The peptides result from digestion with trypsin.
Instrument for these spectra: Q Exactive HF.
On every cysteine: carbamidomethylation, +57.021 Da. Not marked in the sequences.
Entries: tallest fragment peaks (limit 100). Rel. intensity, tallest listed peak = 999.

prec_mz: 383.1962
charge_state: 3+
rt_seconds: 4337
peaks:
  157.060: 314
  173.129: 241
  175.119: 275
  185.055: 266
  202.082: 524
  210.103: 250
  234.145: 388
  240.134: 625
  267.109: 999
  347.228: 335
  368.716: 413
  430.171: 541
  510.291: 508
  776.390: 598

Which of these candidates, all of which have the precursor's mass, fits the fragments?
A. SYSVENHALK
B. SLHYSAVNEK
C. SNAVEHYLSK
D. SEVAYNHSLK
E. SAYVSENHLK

C

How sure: 0.99
Peaks accounted for: 234.145 (y2+) | 347.228 (y3+) | 510.291 (y4+) | 776.390 (y6+) | 202.082 (b2+) | 185.055 (b2-NH3+) | 267.109 (EH internal) | 430.171 (EHY internal)